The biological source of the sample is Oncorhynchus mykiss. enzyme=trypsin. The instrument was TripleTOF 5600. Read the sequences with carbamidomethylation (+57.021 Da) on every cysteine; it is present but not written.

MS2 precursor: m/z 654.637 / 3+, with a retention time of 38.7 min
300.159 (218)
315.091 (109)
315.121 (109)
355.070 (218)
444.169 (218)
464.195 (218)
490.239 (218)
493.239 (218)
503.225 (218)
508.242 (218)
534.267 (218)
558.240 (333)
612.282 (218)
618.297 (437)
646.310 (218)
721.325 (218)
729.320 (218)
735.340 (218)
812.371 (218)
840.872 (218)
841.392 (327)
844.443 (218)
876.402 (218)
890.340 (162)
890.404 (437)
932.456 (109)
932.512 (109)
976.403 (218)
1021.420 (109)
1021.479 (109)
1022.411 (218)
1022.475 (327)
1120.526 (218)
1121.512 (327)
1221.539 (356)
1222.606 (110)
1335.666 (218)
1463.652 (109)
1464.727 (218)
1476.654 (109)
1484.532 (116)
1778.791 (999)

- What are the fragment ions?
  464.20 is y3+ +CER; 721.33 is y5+ +KE; 1021.42 is y8+ +GQD; 1120.53 is y9+ +V; 1221.54 is y10+ +T; 1463.65 is y12+ +EI; 812.37 is y13++ +C; 840.87 is y14++ +G

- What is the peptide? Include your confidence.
  ALPGCEITVGQDKECER 0.99

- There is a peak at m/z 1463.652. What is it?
  Assignment for m/z 1463.652: y12+, i.e. the last 12 residues (EITVGQDKECER), charge 1+.

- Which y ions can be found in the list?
  y3, y5, y8, y9, y10, y12, y13 and y14.

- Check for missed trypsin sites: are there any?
  Yes, 1: after K13.

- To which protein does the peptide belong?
  DJ-1/PfpI domain-containing protein (A0A8K9UK10), residues 321 to 337; number of other genes with the same peptide: 3.